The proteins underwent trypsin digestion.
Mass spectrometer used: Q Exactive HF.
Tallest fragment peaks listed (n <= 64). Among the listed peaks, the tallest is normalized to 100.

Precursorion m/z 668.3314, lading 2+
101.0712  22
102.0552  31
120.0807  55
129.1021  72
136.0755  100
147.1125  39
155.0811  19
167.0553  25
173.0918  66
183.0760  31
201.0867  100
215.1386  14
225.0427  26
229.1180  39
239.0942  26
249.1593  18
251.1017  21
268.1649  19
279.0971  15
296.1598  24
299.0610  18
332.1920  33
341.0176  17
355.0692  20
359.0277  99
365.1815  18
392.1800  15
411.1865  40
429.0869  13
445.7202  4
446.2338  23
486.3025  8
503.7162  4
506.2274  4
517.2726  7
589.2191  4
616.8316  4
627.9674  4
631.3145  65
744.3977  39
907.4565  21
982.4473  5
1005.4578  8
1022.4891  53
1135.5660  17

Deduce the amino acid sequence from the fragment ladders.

In neutral form, the 2+ precursor at m/z 668.3314 has a mass of 1334.648 Da.

y ladder, read from the C-terminal end, beginning with water plus a proton (19.018):
y1 147.1125: +128.0947 = K
y3 332.1920: +185.0795 = a gap that fits A + N, or G + Q (order open)
y4 446.2338: +114.0418 = N
y5 517.2726: +71.0388 = A
y6 631.3145: +114.0419 = N
y7 744.3977: +113.0832 = L/I
y8 907.4565: +163.0588 = Y
y9 1022.4891: +115.0326 = D
y10 1135.5660: +113.0769 = L/I
Gap between the last y ion and the whole peptide (MH+): 200.09 = a gap that fits A + E (order open)

What the steps support is [200.09]LDYLNAN[185.0795]K; they leave the rest open. Mass does not tell L from I, so L stands for either.

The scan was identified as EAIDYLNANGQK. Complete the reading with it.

200.09 Da is EA, whose residues add up to 200.080.
185.0795 Da is GQ, whose residues add up to 185.080.
Peptide mass: 1334.647 Da (calculated).

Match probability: 99%
Fragment matches: y1 (147.11), y3 (332.19), y4 (446.23), y5 (517.27), y6 (631.31), y7 (744.40), y8 (907.46), y9 (1022.49), y10 (1135.57), b2 (201.09), y1-H2O (129.10), y8-NH3++ (445.72), y9-NH3 (1005.46), b2-H2O (183.08), b3-H2O (296.16), b4-H2O (411.19), a1 (102.06), a2 (173.09), internal-ID (229.12), internal-DY-CO (251.10), internal-DY (279.10), internal-IDY (392.18), internal-DYLN (506.23), immonium Q (101.07), immonium Y (136.08)